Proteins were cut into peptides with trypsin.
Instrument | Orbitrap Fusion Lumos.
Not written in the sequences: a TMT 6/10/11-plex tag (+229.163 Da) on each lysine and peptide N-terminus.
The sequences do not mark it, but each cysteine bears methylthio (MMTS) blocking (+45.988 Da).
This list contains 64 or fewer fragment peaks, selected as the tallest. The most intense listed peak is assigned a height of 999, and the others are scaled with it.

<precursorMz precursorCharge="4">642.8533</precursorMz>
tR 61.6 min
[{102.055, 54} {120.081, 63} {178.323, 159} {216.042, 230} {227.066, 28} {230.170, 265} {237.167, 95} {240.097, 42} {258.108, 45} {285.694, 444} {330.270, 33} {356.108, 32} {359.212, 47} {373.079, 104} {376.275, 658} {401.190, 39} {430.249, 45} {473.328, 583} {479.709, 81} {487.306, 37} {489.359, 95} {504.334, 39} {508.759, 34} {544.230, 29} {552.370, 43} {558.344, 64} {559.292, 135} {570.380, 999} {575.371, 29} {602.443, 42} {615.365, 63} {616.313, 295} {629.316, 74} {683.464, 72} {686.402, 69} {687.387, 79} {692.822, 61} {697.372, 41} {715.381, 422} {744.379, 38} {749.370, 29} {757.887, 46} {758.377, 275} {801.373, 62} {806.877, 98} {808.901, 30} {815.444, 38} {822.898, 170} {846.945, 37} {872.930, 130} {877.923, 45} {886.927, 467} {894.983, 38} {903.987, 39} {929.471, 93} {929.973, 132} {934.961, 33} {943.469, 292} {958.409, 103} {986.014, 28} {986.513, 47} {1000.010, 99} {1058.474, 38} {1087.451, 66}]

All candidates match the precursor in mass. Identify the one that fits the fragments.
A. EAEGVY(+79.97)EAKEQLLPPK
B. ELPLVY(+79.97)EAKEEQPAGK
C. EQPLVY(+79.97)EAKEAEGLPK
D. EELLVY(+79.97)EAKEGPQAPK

The peptide is EAEGVY(+79.97)EAKEQLLPPK (A). How many b and y ions match? 18 for A, 3 for B, 4 for C and 4 for D.

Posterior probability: 99%
Annotated peaks: 102.055 immonium E; 216.042 immonium Y(ph); 230.170 intact tag; 237.167 y2^2; 240.097 internal EQ-H2O; 258.108 internal EQ; 285.694 y3^2; 359.212 b1; 373.079 internal Y(+79.97)E; 376.275 y1; 430.249 b2; 473.328 y2; 487.306 internal KE; 552.370 y3-H2O; 558.344 internal EAK; 559.292 b3; 570.380 y3; 615.365 internal KEQ; 616.313 b4; 683.464 y4; 686.402 internal AKEQ; 687.387 a5; 697.372 b5-H2O; 715.381 b5; 749.370 b9-H2O^2; 758.377 b9^2; 801.373 internal Y(+79.97)EAK; 822.898 b10^2; 877.923 b11-H2O^2; 886.927 b11^2; 934.961 b12-NH3^2; 943.469 b12^2; 958.409 b6; 1000.010 b13^2; 1087.451 b7